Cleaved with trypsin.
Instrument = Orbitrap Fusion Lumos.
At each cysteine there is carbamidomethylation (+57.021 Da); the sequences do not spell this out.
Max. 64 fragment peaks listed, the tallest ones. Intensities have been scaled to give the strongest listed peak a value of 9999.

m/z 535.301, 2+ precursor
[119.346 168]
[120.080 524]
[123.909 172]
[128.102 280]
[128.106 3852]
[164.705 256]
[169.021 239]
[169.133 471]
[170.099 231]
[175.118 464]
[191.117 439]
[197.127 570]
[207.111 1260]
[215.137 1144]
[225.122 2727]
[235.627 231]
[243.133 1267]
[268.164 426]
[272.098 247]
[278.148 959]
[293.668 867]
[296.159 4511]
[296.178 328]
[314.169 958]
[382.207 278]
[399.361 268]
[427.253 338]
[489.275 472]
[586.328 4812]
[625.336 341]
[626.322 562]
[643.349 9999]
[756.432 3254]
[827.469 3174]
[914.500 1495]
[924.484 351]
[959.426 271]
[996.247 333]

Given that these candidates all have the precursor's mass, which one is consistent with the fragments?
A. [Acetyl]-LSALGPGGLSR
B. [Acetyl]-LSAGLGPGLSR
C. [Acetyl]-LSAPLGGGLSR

Candidate A.

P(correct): 85%
Peaks accounted for: y7 = 643.349; y6 = 586.328; b3-H2O = 296.159; a1 = 128.106; y8 = 756.432; y9 = 827.469; b2-H2O = 225.122; y10 = 914.500; b2 = 243.133; a2 = 215.137; b3 = 314.169; y6²⁺ = 293.668; y7-NH3 = 626.322; y5 = 489.275; y1 = 175.118; internal-LGP = 268.164; y7-H2O = 625.336; b4 = 427.253